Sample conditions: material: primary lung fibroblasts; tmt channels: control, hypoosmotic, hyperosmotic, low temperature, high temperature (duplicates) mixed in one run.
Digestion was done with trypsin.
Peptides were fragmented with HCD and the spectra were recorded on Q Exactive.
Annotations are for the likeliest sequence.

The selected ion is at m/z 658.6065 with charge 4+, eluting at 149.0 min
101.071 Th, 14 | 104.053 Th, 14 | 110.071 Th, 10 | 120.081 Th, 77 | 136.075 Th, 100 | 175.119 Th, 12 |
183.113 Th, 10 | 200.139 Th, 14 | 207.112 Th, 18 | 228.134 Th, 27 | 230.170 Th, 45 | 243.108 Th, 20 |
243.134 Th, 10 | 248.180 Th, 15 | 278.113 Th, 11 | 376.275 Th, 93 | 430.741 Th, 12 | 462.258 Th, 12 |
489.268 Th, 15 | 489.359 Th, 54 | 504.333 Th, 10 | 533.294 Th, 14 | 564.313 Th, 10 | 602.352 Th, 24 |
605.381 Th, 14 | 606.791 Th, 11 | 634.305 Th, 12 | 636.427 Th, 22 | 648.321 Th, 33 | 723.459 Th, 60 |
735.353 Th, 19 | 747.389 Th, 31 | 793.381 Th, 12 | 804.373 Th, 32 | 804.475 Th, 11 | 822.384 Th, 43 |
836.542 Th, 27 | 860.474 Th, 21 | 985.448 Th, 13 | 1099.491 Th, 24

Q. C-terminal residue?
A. Lysine, i.e. K.

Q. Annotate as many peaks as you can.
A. 376.28 = y1, 489.36 = y2, 636.43 = y3, 723.46 = y4, 836.54 = y5, 462.26 = b2, 533.29 = b3, 648.32 = b4, 735.35 = b5, 822.38 = b6, 985.45 = b7, 1099.49 = b8, 804.37 = b6-18, 200.14 = int. NL-28, 228.13 = int. NL, 243.11 = int. QN, 243.13 = int. LE, 278.11 = int. YN, 101.07 = imm. Q, 104.05 = imm. M, 120.08 = imm. F, 136.08 = imm. Y, 230.17 = whole tag

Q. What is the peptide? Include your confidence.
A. [+229.1629]-TMADSSYNLEVQNILSFLK[+229.1629]
Posterior probability: 0.99

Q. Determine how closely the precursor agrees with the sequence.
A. Theory gives m/z 658.6081; the error is then -2.4 ppm.

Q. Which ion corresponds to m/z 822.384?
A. The signal at m/z 822.384 is annotated b6: the first 6 residues (TMADSS), charge 1+.

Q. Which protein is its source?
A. Fermitin family homolog 2 (Fermt2, Q8CIB5), residues 479 to 497.